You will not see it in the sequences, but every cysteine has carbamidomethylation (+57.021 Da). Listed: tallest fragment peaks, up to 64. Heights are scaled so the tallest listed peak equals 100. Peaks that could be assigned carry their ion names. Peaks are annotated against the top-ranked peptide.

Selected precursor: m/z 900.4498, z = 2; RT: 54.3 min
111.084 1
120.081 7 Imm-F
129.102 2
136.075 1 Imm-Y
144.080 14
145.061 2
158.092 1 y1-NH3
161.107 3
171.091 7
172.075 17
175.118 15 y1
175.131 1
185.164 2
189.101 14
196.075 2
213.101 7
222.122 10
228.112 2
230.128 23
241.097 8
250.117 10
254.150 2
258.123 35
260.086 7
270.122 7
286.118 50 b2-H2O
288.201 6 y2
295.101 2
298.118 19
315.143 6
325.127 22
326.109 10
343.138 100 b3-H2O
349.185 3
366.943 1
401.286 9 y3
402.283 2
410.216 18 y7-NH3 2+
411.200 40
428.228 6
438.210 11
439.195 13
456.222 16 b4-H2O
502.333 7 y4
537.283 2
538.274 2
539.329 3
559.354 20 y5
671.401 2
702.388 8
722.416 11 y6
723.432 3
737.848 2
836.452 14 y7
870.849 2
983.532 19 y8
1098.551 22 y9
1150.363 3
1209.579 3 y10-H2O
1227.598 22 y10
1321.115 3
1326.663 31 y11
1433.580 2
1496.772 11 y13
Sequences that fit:
1. (+42.01)-FNGIVEDFNYGTLLR, 0.99
Chemical formula: C83H122N20O25; Monoisotopic mass: 1798.8890 Da; Mass error: -2.2 ppm; Explained intensity: 53%; Backbone bonds with an ion: 12 of 14; From protein: Protein PBDC1 (PBDC1, Q9BVG4); Taxon: Homo sapiens; Neutral mass: 1798.885 Da; Stretches of unproven order: F1-N2, G3-I4

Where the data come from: The sample is from Homo sapiens. Enzyme: trypsin. MS2 fragmentation method: HCD.